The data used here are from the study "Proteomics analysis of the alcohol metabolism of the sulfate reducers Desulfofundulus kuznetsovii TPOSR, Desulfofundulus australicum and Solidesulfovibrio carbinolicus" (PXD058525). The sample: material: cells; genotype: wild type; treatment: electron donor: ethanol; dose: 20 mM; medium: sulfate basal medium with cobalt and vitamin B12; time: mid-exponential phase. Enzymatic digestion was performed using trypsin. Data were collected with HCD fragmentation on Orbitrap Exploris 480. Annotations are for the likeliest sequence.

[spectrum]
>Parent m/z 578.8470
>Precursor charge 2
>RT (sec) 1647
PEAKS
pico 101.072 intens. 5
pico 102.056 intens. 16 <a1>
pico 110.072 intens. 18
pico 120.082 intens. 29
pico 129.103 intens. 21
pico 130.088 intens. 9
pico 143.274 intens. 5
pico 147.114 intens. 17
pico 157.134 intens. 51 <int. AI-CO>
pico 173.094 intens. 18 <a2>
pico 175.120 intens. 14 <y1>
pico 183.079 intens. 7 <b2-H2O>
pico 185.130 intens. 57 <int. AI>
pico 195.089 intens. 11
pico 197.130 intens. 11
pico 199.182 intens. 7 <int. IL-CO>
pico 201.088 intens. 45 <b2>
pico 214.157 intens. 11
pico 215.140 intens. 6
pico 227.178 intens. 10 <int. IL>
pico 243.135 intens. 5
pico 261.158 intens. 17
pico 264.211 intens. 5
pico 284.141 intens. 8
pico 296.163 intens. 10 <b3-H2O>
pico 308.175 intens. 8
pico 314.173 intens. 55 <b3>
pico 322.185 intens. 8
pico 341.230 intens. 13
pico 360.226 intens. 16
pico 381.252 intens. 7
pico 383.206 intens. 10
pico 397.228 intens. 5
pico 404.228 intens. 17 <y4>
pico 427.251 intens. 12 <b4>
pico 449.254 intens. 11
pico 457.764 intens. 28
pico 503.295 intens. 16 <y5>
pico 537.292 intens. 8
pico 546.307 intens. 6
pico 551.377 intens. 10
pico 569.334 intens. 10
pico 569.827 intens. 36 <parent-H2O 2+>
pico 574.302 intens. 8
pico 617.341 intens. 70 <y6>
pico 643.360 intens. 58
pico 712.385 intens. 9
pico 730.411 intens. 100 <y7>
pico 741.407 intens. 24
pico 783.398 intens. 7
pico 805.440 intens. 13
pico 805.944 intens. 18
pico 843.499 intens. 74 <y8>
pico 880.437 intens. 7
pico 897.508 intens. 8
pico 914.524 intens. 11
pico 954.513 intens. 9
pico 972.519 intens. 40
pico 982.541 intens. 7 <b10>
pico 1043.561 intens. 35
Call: EAILLNVATGR (confidence 0.90)
Theoretical neutral mass: 1155.6612 Da | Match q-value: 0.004 | From protein: Type I restriction endonuclease subunit R (C3Y92_19495, A0A4P6HQA2) | Position in protein: 116-126 | Neutral mass: 1155.679 Da | Order not shown by the fragments: E1-A2, A8-G10